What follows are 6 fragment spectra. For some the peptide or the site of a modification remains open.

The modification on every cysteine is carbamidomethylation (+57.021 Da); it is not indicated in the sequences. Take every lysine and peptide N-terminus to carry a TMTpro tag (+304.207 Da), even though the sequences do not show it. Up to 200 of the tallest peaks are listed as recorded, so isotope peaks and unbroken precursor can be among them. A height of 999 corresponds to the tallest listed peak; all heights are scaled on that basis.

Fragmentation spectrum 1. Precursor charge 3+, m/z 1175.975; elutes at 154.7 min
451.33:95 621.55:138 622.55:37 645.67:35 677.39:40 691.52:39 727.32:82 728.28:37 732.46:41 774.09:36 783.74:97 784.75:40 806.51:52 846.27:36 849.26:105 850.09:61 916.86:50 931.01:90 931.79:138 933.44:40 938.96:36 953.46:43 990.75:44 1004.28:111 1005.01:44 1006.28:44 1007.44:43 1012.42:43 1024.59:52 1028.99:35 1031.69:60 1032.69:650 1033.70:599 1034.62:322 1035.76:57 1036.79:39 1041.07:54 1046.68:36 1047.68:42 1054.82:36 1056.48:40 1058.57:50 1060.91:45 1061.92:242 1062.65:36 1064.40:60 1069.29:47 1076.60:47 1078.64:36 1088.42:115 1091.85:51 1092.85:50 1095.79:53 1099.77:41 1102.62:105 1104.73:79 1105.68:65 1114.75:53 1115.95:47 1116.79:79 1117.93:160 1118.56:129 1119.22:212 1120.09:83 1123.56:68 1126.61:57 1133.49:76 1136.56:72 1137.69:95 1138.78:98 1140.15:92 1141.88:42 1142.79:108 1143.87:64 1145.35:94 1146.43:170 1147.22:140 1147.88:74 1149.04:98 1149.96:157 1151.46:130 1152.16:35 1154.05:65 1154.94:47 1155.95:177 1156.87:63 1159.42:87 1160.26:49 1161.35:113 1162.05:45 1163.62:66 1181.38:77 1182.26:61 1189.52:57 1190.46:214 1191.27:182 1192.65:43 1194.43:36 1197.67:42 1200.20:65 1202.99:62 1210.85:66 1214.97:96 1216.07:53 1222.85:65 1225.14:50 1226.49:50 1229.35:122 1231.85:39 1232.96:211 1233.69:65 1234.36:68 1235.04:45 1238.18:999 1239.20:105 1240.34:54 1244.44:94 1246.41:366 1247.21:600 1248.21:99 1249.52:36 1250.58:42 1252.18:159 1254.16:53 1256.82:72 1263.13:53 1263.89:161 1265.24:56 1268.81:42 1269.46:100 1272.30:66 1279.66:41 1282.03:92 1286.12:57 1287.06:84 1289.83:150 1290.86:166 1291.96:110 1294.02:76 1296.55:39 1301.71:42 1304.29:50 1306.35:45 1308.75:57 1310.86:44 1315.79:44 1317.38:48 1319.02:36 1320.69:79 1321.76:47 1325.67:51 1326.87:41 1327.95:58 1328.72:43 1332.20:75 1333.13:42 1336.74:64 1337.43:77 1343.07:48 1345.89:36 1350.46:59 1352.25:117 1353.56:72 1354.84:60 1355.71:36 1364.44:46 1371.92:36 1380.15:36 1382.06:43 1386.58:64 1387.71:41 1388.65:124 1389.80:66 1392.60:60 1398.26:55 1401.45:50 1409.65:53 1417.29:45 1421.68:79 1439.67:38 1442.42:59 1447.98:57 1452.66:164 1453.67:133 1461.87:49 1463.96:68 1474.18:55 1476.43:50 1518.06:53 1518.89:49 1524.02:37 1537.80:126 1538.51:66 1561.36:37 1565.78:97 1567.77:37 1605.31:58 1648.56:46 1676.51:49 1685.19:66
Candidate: RDDLESLGYVLMYFN[Deamidated]LGSLPWQGLK at M+2, tentative, 55% or RDDLESLGYVLMYFNLGSLPWQGLK at M+3, doubtful, 30%
The 1 Da shift has two readings: isotope or deamidation.
Matched peaks, taking the likeliest candidate:
y1	451.33
y3	621.55
y3 isotope	622.55
b3	691.52
b11^2+	783.74
b12^2+	849.26
b14^2+	1004.28
y6	1032.69
b15^2+	1061.92
b16^2+	1118.56
b17-H2O^2+	1137.69
b18^2+ or b8	1190.46
y8	1232.96
b19^2+	1246.41
y9	1289.83
b21^2+	1388.65
b22^2+ or b10	1452.66
b11	1565.78

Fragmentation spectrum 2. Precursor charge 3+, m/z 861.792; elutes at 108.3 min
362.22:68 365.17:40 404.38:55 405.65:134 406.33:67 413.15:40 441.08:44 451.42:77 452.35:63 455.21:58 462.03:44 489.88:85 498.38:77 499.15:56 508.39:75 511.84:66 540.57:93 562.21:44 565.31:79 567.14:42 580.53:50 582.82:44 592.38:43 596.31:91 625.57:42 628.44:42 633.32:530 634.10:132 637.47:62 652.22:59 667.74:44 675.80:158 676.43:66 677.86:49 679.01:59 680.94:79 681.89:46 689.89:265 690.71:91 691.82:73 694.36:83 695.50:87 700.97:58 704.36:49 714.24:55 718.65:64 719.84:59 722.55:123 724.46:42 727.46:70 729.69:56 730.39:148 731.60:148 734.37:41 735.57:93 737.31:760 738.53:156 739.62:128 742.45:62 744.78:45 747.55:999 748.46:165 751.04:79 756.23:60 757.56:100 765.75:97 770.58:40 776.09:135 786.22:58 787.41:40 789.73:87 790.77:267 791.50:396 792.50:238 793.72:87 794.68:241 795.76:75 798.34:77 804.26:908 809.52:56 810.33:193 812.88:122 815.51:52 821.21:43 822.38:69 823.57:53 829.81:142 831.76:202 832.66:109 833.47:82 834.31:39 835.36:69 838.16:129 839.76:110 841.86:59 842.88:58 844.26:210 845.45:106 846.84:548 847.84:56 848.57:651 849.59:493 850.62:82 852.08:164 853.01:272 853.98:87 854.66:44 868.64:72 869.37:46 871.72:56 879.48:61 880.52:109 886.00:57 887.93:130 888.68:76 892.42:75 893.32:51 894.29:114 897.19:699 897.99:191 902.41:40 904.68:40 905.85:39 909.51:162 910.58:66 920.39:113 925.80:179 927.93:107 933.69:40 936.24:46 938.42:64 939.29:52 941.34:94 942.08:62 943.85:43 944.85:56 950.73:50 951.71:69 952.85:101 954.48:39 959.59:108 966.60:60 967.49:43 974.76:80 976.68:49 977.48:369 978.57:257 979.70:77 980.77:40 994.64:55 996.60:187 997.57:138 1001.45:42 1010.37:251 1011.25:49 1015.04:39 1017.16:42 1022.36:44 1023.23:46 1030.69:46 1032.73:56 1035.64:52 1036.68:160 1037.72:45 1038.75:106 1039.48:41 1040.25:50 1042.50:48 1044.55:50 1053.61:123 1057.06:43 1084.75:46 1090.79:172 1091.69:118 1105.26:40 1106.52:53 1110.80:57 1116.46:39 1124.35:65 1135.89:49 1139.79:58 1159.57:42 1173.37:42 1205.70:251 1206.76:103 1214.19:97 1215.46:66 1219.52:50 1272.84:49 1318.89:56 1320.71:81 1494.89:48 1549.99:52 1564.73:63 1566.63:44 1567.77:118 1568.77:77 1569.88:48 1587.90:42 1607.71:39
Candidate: no confident match

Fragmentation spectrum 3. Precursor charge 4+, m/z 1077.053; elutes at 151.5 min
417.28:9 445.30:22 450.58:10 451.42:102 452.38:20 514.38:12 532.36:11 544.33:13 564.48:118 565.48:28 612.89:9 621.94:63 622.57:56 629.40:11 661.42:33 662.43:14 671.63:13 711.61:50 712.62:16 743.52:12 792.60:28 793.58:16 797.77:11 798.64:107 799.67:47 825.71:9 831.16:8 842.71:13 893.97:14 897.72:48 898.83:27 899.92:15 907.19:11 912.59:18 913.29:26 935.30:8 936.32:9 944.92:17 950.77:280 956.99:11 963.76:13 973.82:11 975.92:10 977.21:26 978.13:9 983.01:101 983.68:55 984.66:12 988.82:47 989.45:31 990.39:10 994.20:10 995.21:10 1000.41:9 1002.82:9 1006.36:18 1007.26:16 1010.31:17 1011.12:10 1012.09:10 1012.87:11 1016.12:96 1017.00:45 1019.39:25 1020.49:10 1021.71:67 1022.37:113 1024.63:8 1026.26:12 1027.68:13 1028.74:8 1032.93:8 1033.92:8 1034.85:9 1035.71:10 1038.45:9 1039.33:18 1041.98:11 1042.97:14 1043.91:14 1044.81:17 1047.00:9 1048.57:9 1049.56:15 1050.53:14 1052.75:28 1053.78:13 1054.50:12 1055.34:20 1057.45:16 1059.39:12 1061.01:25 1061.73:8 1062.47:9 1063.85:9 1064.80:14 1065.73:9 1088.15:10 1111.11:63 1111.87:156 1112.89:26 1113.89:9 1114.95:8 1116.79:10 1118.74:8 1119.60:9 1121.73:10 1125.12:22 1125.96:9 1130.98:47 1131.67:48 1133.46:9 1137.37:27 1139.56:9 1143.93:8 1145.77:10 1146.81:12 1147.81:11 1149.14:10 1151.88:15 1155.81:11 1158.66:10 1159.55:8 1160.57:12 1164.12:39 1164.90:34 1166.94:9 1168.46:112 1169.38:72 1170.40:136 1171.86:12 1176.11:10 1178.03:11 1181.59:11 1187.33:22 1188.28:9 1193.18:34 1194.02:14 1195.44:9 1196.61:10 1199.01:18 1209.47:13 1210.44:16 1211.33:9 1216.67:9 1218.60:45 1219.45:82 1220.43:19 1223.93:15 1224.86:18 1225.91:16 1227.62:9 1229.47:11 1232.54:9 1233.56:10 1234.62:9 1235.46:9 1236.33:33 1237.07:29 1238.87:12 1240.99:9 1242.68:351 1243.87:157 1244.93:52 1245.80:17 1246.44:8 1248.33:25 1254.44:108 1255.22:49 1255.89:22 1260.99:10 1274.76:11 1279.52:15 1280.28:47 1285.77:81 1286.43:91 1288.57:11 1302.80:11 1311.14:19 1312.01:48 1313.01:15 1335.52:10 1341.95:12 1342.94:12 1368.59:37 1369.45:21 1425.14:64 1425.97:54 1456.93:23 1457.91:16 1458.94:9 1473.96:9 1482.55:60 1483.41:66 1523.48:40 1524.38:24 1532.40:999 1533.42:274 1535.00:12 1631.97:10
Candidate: AQDGFTQWCEQMLHALNTANN[Deamidated]LDVPTFVSFLK, tentative, 45% or AQDGFTQWCEQMLHALNTAN[Deamidated]NLDVPTFVSFLK, doubtful, 20% or AQDGFTQWCEQMLHALN[Deamidated]TANNLDVPTFVSFLK, doubtful, 15% or AQDGFTQWCEQ[Deamidated]MLHALNTANNLDVPTFVSFLK, doubtful, 5%
Too few site-determining ions to place the modification firmly.
Protein match: GRB10-interacting GYF protein 2 (GIGYF2, Q6Y7W6)
Matched peaks, taking the likeliest candidate:
y1	451.42
y1 isotope	452.38
y2	564.48
y2 isotope	565.48
y3	711.61
y3 isotope	712.62
y4	798.64
y4 isotope	799.67
y5	897.72
y5 isotope	898.83
b13^2+	950.77
b7	1052.75
b7 isotope	1053.78
b16^2+	1111.11
b17^2+	1168.46
b18^2+	1218.60
y8	1242.68
y8 isotope	1243.87
b19^2+	1254.44
y10	1456.93
y10 isotope	1457.91
b24^2+	1532.40

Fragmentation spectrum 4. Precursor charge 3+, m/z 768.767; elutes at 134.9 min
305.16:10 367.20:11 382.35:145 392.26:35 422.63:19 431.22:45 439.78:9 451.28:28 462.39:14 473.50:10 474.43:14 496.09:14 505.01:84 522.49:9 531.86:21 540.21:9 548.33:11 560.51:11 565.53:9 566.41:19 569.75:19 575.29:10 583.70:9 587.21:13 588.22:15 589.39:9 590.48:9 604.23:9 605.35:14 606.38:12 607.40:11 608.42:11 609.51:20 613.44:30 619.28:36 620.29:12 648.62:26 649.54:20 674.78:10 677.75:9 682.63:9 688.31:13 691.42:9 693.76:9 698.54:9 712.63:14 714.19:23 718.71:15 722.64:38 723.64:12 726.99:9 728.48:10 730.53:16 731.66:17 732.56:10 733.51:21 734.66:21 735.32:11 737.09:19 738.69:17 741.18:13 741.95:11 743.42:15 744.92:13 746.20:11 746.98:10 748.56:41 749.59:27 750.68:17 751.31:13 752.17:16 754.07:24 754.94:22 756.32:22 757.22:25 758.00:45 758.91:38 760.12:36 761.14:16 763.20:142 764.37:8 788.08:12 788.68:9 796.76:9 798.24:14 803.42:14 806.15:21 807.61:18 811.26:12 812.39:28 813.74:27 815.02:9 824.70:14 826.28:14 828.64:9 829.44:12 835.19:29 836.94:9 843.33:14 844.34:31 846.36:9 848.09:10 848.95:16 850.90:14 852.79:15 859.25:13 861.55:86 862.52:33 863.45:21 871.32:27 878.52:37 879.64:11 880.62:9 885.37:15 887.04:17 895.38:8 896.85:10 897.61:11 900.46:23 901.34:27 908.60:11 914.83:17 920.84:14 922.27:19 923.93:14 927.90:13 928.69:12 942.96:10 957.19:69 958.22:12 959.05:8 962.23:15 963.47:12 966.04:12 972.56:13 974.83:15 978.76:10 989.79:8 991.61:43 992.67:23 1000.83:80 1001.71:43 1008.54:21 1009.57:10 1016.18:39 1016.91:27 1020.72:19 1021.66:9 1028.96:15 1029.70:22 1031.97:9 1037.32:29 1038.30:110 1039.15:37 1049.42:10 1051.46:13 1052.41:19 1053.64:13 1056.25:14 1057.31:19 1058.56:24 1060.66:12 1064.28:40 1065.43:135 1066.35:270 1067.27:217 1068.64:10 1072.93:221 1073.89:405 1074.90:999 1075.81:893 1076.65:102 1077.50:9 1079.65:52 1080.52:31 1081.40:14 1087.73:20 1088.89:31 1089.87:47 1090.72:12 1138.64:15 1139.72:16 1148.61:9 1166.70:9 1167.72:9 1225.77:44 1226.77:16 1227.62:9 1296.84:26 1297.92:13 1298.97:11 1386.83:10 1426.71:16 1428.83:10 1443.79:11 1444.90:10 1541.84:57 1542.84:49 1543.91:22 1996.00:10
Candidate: not identified

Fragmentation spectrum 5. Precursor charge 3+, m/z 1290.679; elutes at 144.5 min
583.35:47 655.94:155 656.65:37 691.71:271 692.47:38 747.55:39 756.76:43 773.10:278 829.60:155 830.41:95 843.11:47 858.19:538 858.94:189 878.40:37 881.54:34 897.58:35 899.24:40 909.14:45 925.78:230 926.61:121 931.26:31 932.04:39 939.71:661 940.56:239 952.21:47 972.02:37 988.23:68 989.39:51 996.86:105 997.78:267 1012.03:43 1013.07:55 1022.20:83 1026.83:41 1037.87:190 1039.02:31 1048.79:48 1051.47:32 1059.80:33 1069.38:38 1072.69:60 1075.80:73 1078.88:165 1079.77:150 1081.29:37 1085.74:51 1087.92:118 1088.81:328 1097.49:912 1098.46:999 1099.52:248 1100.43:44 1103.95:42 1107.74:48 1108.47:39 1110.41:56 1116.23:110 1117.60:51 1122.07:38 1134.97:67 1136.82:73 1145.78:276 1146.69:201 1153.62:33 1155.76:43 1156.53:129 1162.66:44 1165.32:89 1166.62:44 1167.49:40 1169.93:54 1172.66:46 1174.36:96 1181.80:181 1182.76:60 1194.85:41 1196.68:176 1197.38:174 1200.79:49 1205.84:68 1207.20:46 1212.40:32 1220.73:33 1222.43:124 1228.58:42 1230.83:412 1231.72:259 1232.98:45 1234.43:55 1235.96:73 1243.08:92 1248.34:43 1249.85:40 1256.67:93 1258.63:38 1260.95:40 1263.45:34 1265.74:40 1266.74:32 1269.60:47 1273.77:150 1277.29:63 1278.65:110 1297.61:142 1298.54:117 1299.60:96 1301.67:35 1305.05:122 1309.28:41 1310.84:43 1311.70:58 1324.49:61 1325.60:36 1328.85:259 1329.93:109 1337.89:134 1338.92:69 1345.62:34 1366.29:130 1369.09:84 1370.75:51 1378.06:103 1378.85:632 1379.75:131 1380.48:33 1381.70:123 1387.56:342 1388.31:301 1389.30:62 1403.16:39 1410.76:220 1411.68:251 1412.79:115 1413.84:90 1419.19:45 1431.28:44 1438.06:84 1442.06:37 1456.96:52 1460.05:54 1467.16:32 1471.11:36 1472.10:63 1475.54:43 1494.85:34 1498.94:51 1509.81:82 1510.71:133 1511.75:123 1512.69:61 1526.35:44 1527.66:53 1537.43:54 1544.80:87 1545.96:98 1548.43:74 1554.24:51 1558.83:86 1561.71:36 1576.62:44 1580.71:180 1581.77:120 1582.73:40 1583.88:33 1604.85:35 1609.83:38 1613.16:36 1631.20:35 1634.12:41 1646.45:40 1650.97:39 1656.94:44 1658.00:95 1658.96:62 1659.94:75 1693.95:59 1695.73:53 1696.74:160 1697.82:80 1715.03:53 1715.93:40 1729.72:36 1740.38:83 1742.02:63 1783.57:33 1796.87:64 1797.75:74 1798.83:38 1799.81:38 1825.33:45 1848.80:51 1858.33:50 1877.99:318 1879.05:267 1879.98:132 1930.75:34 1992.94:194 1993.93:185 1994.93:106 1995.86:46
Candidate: MKEIAEAYLGYPVTN[Deamidated]AVITVPAYFNDSQR, fairly confident, 95%
Mods: deamidation on N15
Matched intensity: 35%
Protein match: Heat shock 70 kDa protein 1A (HSPA1A, P0DMV8)
Matched peaks:
b6^2+	655.94
b8^2+	773.10
b9^2+	829.60
b10^2+	858.19
b11^2+	939.71
y18^2+	996.86
y9	1097.49
b15^2+ or y28^3+	1145.78
b5	1181.80
b5 isotope	1182.76
y10	1196.68
b17^2+	1230.83
y11	1297.61
y11 isotope	1298.54
b6	1310.84
b19-H2O^2+	1328.85
b19^2+	1337.89
b7	1381.70
b20^2+	1387.56
y12	1410.76
y13	1509.81
b8	1544.80
b8 isotope	1545.96
y14	1580.71
y14 isotope	1581.77
b9	1658.00
b9 isotope	1658.96
y15	1695.73
b10	1715.03
b10 isotope	1715.93
y16	1796.87
y16 isotope	1797.75
b11	1877.99
b11 isotope	1879.05
y18	1992.94
y18 isotope	1993.93

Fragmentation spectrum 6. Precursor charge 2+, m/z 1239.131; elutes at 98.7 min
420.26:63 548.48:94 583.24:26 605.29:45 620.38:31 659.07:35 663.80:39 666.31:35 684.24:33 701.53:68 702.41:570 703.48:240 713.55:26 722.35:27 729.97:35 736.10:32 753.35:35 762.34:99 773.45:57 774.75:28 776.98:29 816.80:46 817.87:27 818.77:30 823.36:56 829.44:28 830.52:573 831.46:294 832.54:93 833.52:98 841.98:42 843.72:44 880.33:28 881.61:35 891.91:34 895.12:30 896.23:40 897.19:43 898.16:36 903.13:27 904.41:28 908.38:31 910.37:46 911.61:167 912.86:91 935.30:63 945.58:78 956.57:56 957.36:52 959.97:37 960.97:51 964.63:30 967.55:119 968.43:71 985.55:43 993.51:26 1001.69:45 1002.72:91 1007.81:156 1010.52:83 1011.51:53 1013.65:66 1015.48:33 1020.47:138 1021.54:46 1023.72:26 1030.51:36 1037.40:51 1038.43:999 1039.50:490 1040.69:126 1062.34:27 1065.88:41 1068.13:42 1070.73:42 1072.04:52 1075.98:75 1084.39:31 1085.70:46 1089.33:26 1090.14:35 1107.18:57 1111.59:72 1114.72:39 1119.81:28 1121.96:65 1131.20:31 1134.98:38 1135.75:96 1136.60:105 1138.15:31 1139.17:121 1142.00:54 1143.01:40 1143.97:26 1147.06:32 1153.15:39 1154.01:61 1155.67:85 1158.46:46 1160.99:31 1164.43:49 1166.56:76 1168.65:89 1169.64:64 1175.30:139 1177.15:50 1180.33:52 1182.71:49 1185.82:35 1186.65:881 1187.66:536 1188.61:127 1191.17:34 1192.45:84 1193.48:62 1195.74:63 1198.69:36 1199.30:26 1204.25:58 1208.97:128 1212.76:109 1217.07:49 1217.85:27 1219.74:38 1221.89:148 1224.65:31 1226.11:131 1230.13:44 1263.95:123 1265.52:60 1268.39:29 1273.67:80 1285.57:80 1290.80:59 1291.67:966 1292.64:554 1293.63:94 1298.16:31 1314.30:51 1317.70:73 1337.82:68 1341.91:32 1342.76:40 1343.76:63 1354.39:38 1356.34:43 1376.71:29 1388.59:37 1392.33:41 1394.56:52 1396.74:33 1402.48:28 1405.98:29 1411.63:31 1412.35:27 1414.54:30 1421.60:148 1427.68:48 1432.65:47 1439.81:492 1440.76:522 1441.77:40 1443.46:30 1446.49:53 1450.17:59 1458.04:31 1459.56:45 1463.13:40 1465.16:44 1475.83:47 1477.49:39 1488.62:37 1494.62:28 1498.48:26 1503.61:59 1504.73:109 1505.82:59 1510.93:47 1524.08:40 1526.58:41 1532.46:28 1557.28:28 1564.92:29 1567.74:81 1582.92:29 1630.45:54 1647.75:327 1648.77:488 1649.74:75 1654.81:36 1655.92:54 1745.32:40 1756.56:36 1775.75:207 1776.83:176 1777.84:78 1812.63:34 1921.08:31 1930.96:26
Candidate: MEEESGAPGVPSGN[Deamidated]GAPGPK, confident, 99%
Mods: deamidation on N14
Matched intensity: 51%
Protein match: Heterogeneous nuclear ribonucleoprotein M (HNRNPM, P52272)
Matched peaks:
y2	548.48
a3	666.31
y4	702.41
y4 isotope	703.48
y5	773.45
b4	823.36
y6	830.52
y6 isotope	831.46
b5	910.37
y7	945.58
b6	967.55
b6 isotope	968.43
y8-NH3	985.55
y8	1002.72
a7	1010.52
b7-H2O	1020.47
b7	1038.43
b7 isotope	1039.50
y10-H2O	1168.65
y10	1186.65
y10 isotope	1187.66
b9	1192.45
b9 isotope	1193.48
b10-H2O	1273.67
b10	1291.67
b10 isotope	1292.64
y12	1342.76
b11	1388.59
y13	1439.81
y13 isotope	1440.76
a13	1504.73
y15	1567.74
b14	1647.75
y16	1654.81
b16	1775.75
b16 isotope	1776.83

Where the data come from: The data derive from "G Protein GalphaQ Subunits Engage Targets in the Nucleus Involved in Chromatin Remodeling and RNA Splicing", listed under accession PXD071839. Sample: Homo sapiens. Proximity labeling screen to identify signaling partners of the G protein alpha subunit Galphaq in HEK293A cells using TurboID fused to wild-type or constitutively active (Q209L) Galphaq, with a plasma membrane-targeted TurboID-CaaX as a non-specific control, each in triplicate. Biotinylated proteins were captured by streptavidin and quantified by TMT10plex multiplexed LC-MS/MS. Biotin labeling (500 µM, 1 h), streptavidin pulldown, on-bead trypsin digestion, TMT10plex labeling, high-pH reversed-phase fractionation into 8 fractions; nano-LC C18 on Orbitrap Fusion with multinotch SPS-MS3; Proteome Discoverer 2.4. The sample: strain: HEK293A; material: cells; extract: streptavidin pulldown of biotinylated proteins; multiplexed conditions: Galphaq(Q209L)-TurboID, Galphaq(wild type)-TurboID, TurboID-CaaX control. The digestion used trypsin. Fragmentation was carried out by CID, with Orbitrap Fusion as the instrument. Fragment masses are of low resolution, good to about 0.5 m/z.